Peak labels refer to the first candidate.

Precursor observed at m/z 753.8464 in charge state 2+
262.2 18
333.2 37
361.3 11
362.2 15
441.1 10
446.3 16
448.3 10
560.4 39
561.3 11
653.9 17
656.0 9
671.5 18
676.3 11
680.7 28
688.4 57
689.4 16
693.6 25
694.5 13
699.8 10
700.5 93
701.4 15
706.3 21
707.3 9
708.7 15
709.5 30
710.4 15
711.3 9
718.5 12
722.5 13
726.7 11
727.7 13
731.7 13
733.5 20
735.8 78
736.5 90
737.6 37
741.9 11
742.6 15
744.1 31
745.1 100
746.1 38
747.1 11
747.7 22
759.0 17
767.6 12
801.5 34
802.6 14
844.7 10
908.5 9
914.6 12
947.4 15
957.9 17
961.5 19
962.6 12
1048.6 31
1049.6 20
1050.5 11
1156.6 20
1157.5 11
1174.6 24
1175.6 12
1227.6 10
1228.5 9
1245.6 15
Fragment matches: parent-H2O^2 at 745.1 | y(6) at 688.4 | y(5) at 560.4 | y(3) at 333.2 | y(7) at 801.5 | y(9) at 1048.6 | b(10) at 1174.6 | b(6) at 706.3 | y(9) M+1 at 1049.6 | b(10)-H2O at 1156.6 | y(8) at 961.5 | y(2) at 262.2 | y(11)^2 at 653.9 | y(6) M+1 at 689.4 | y(4) at 446.3 | b(11) at 1245.6 | b(8) at 947.4 | y(7) M+1 at 802.6 | y(8) M+1 at 962.6 | b(10) M+1 at 1175.6 | y(5) M+1 at 561.3 | b(4)-H2O at 441.1 | b(11)-H2O at 1227.6 | b(6) M+1 at 707.3
Putative IDs:
- Q[Deamidated]AEESC[Carbamidomethyl]LQNLASR 98%
Modified residues: deamidation on Q1 and carbamidomethylation on C6; Elemental formula: C59H99N19O25S; Monoisotopic mass: 1505.6780 Da; Mass error: +0.1 ppm; Bond coverage: 9 of 12; Source protein: Apolipoprotein A-II (APOA2, P83704); Position in protein: 1-13; Organism: Equus caballus; Precursor neutral mass: 1505.678 Da; Residues whose order the peaks leave open: Q1-A2, S12-R13

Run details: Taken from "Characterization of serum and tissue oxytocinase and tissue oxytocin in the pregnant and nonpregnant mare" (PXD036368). organism=Equus caballus. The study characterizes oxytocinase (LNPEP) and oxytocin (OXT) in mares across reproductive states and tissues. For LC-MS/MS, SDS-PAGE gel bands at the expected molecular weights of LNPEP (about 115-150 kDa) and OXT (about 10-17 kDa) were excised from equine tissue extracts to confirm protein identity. Enzymatic digestion was performed using trypsin. Analysis was carried out on Orbitrap Fusion. Fragment m/z values are accurate only to about 0.5.